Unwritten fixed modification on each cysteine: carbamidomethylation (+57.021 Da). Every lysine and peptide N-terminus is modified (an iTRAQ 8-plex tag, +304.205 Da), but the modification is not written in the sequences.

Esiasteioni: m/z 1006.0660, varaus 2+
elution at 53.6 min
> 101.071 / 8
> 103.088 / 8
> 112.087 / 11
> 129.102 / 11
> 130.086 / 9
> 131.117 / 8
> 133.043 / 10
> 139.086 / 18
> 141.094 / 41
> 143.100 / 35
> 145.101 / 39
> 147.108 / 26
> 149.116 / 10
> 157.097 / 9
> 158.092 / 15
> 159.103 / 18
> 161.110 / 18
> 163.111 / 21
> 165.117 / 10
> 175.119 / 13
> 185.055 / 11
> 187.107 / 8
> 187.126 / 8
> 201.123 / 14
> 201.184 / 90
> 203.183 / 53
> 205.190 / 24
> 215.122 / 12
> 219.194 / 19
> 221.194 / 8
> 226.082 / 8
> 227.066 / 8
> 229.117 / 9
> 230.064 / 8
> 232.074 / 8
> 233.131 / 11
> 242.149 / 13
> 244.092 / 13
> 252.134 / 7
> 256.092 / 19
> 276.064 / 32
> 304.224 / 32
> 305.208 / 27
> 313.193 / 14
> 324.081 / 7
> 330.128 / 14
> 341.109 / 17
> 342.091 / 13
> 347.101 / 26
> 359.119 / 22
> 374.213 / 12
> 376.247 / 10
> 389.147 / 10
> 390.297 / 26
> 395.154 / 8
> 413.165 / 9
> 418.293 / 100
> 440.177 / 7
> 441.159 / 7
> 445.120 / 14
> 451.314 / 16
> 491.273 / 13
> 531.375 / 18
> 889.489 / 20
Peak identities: 451.314 (y(1)) | 418.293 (b(1)) | 531.375 (b(2)) | 889.489 (b(5)) | 390.297 (a(1)) | 101.071 (immonium Q) | 133.043 (immonium C(cam)) | 305.208 (whole tag)
Best candidate: ILQDDVACDIIK
How sure: highly likely
Alternatives: none
PTMs: only the fixed ones
Molecular formula: C74[13C]14H151N21[15N]2O27S
Calculated monoisotopic mass: 2010.1281 Da
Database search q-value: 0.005
Protein: KRR1 small subunit processome component (Krr1, A6IGI0)
Residues: 134-145
Measured neutral mass: 2010.117 Da
Residues whose order the peaks leave open: Q3-D5, V6-I11

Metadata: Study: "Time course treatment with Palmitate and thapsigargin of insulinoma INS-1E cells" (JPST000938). The sample comes from Rattus rattus. Conditions of this sample: material: INS-1E insulinoma cells; strain: INS-1E. Protein digestion was performed with trypsin. Setup: LTQ Orbitrap Velos, HCD.